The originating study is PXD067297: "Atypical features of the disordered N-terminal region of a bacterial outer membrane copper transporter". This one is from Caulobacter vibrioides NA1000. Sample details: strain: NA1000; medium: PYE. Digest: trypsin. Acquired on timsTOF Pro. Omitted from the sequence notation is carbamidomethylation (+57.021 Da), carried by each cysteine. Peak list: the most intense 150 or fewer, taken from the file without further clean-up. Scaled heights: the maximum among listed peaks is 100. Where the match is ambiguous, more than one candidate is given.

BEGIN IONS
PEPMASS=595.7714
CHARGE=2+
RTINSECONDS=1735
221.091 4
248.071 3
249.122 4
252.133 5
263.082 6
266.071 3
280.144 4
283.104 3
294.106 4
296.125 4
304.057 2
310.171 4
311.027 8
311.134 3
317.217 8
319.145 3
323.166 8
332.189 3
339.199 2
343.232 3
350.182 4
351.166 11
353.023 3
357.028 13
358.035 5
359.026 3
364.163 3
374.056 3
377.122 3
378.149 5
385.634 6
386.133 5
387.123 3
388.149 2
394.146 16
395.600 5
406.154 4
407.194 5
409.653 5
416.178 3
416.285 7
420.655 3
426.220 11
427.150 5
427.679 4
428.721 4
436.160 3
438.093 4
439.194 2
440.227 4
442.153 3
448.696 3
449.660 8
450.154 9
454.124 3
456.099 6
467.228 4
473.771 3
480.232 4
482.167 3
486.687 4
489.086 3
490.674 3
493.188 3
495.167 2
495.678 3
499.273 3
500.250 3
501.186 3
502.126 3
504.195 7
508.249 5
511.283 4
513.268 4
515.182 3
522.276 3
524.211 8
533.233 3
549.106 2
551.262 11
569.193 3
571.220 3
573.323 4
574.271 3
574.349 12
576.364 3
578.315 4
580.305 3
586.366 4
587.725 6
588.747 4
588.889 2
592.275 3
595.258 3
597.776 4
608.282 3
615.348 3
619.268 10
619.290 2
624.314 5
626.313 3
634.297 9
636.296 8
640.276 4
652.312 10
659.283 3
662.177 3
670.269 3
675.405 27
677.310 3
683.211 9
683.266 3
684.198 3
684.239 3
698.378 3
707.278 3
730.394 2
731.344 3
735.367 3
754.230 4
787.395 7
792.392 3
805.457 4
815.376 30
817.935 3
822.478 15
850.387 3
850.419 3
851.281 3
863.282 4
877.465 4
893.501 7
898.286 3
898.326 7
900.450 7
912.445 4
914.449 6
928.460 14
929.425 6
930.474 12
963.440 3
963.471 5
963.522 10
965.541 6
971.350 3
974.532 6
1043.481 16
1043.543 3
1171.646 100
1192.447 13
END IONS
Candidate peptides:
1) KYGAMTYLDE (confidence 60%)
Fragment ions:
y2 263.082
b5 551.262
a6 624.314
b6-H2O 634.297
y5 640.276
b6 652.312
b7 815.376
b8 928.460
b9 1043.481